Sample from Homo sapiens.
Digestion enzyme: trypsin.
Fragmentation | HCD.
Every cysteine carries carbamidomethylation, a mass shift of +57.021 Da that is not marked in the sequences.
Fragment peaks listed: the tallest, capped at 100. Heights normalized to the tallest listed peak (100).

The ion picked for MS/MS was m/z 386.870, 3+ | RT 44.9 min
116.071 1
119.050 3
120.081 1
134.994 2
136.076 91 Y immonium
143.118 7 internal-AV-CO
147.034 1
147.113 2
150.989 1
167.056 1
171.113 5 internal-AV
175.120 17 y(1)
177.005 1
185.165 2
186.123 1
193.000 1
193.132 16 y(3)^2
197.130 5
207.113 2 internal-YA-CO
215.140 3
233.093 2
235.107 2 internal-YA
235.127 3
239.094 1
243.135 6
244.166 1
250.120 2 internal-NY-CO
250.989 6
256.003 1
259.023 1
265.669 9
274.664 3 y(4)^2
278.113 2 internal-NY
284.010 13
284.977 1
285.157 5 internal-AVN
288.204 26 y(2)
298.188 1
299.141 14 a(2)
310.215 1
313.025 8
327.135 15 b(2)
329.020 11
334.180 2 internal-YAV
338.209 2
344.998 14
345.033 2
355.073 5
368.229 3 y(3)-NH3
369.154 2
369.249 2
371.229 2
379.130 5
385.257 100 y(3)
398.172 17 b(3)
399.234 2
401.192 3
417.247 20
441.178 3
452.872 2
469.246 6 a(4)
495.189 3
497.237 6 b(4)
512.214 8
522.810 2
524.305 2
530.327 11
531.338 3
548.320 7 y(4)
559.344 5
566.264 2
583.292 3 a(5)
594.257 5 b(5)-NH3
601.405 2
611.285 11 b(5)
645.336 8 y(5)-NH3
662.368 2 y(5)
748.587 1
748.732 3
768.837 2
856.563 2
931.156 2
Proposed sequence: YYAVNYPLR
Conf.: very high, 99%
Modifications: none | Calculated monoisotopic mass: 1157.5869 Da | Matched intensity: 65% | Bonds covered: 7 of 8